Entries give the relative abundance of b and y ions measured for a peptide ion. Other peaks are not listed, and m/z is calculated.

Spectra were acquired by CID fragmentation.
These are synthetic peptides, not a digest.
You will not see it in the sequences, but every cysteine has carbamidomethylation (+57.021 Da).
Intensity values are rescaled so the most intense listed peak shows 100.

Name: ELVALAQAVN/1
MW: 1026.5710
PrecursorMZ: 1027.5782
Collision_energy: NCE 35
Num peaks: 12
342.2024 2 b3
413.2395 2 b4
431.2249 4 y4
502.2620 5 y5
526.3235 4 b5
597.3607 17 b6
615.3461 4 y6
686.3832 7 y7
725.4192 16 b7
785.4516 1 y8
796.4564 74 b8
895.5247 100 b9

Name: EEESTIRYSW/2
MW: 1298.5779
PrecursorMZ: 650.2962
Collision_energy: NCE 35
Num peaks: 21
205.0972 32 y1
259.0925 8 b2
292.1292 28 y2
388.1351 6 b3
455.1925 33 y3
456.7323 10 y7^2
475.1671 2 b4
504.7353 2 b8^2
521.2536 6 y8^2
548.2513 22 b9^2
576.2148 9 b5
585.7749 7 y9^2
611.2936 100 y4
689.2988 6 b6
724.3777 46 y5
825.4254 23 y6
845.4000 32 b7
912.4574 29 y7
1008.4633 21 b8
1041.5000 19 y8
1095.4952 45 b9

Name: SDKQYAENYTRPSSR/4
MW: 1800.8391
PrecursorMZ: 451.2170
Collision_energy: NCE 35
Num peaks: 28
175.1190 2 y1
201.4505 1 y5^3
203.0663 2 b2
289.4875 7 y7^3
301.6721 4 y5^2
311.6452 3 b5^2
327.5018 5 y8^3
331.1612 2 b3
347.1638 14 b6^2
352.1959 29 y6^2
370.5160 3 y9^3
394.1950 8 y10^3
411.6851 15 b7^2
433.7276 31 y7^2
459.2198 3 b4
468.7065 4 b8^2
485.2284 1 b12^3
490.7491 86 y8^2
533.9340 29 y13^3
550.2382 7 b9^2
555.2703 100 y9^2
572.2763 7 y14^3
590.7889 15 y10^2
622.2831 6 b5
672.3206 2 y11^2
693.3203 7 b6
727.3389 2 b12^2
822.3629 2 b7

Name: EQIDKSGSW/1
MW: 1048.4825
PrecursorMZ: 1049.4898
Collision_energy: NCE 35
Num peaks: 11
371.1925 9 b3
436.1827 3 y4
486.2195 17 b4
564.2776 96 y5
614.3144 15 b5
679.3046 100 y6
701.3464 62 b6
758.3679 40 b7
792.3887 72 y7
845.4000 97 b8
920.4472 21 y8